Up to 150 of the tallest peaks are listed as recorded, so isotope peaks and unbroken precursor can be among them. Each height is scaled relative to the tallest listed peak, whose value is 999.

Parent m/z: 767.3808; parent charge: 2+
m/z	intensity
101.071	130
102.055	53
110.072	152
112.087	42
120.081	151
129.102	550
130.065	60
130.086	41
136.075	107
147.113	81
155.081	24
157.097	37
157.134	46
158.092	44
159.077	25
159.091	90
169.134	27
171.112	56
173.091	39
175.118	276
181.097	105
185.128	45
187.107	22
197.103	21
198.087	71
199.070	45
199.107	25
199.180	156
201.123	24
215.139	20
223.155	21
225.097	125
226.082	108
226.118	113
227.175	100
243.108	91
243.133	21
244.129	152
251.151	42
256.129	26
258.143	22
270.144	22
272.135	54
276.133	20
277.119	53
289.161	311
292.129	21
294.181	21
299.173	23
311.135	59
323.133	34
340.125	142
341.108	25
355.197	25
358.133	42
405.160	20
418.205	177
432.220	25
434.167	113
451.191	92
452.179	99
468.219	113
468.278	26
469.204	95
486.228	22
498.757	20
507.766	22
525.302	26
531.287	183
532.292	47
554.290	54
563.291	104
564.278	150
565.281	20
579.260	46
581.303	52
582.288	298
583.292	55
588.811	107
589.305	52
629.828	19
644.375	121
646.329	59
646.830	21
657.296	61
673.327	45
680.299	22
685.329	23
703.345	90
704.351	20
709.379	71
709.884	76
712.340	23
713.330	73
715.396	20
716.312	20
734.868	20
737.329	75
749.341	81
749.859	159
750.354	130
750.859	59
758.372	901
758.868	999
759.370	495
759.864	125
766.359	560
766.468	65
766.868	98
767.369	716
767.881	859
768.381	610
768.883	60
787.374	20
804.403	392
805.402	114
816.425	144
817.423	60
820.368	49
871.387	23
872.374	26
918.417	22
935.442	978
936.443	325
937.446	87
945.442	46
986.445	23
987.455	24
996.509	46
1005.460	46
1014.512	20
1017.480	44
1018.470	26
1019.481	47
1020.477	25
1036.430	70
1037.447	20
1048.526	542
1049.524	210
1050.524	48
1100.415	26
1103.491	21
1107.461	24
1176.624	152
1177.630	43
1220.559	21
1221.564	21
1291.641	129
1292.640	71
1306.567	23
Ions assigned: {"175.12": "y1", "289.16": "y2", "418.21": "y3", "531.29": "y4", "644.38": "y5", "804.40": "y6", "935.44": "y7", "468.22": "y7(2+)", "1048.53": "y8", "1176.62": "y9", "588.81": "y9(2+)", "1291.64": "y10", "646.33": "y10(2+)", "703.35": "y11(2+)", "243.11": "b2", "358.13": "b3", "486.23": "b4", "158.09": "y1-NH3", "272.14": "y2-NH3", "787.37": "y6-NH3", "918.42": "y7-NH3", "225.10": "b2-H2O", "226.08": "b2-NH3", "340.13": "b3-H2O", "341.11": "b3-NH3", "469.20": "b4-NH3", "581.30": "b5-H2O", "582.29": "b5-NH3", "712.34": "b6-H2O", "713.33": "b6-NH3", "872.37": "b7-H2O", "986.45": "b8-NH3", "101.07": "a1", "758.37": "p-H2O(2+)", "758.87": "p-NH3(2+)", "199.18": "int(IL-CO)", "215.14": "int(LE-CO)", "227.18": "int(IL)", "243.13": "int(LE)", "244.13": "int(DK)", "405.16": "int(IMC[Carbamidomethyl])", "102.06": "imm(E)", "112.09": "imm(R-NH3)", "532.29": "y4 isotope", "583.29": "b5-NH3 isotope", "646.83": "y10(2+) isotope", "759.37": "p-NH3(2+) isotope", "805.40": "y6 isotope", "936.44": "y7 isotope", "937.45": "y7 2nd isotope", "987.46": "b8-NH3 isotope", "1049.52": "y8 isotope", "1050.52": "y8 2nd isotope", "1177.63": "y9 isotope", "1292.64": "y10 isotope"}
Possible sequences:
1. QNDKIMC[Carbamidomethyl]ILENR [high, 99%]
Modified residues: carbamidomethylation on C7; Chemical formula: C62H108N20O21S2; Calculated monoisotopic mass: 1532.7439 Da; Explained intensity: 53%; Protein: RIB43A-like with coiled-coils protein 2 (RIBC2, Q9H4K1); Location: 76-87; Measured neutral mass: 1532.747 Da

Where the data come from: Taxonomy: Homo sapiens. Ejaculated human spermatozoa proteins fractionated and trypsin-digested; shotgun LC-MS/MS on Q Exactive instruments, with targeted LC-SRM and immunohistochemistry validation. Recorded for this sample: material: ejaculated spermatozoa. The proteins were cleaved with trypsin. How were the ions fragmented? By HCD.